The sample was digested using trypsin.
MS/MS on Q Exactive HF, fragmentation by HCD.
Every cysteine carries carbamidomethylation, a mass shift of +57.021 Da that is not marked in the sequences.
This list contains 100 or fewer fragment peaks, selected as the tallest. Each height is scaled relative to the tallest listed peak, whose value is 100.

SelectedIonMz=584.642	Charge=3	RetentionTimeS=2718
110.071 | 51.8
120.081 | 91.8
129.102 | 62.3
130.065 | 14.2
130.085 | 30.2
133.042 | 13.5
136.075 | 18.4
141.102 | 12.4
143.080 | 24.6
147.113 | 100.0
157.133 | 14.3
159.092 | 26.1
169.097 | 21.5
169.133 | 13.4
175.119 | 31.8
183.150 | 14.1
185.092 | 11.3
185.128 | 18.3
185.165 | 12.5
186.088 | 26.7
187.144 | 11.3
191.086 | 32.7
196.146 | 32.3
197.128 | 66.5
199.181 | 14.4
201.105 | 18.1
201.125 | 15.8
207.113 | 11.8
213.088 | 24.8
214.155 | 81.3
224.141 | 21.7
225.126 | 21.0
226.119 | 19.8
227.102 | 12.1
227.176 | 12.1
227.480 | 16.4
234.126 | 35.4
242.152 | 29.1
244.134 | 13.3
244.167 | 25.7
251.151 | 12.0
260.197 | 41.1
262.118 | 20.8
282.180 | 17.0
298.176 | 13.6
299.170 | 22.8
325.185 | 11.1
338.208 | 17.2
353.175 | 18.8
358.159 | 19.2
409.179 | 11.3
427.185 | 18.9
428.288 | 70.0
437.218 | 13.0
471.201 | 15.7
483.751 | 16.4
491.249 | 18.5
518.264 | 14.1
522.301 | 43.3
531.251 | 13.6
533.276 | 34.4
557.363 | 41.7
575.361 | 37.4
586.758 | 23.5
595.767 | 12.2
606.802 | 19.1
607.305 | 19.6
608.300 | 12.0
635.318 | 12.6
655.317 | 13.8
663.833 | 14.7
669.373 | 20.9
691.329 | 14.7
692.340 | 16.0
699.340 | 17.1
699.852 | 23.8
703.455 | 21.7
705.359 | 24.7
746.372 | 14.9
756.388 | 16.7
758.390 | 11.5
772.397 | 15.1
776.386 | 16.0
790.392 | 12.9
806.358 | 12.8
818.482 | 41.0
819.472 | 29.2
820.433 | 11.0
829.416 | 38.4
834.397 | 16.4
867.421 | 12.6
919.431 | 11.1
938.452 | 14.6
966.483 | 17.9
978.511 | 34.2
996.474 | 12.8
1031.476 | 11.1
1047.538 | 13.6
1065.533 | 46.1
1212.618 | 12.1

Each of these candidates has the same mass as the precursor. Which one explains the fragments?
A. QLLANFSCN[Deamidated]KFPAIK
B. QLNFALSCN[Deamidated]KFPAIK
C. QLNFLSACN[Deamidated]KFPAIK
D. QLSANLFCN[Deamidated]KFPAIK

Chosen: A (QLLANFSCN[Deamidated]KFPAIK). Matching b and y ions: 14 for A, 10 for B, 8 for C and 8 for D.

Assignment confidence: firm, 99%
Peak identities:
120.081 → imm(F)
129.102 → y1-H2O
130.085 → y1-NH3
133.042 → imm(C(cam))
147.113 → y1
214.155 → a2
224.141 → b2-H2O
225.126 → b2-NH3
242.152 → b2
260.197 → y2
282.180 → internal PAI
299.170 → internal LAN
338.208 → b3-NH3
428.288 → y4
522.301 → b5-H2O
533.276 → y9++
575.361 → y5
606.802 → y10++
607.305 → y10++ M+1
655.317 → y11-NH3++
663.833 → y11++
669.373 → b6-H2O
699.340 → y12++
703.455 → y6
818.482 → y7
978.511 → y8
1031.476 → b9-H2O
1047.538 → y9-H2O
1065.533 → y9
1212.618 → y10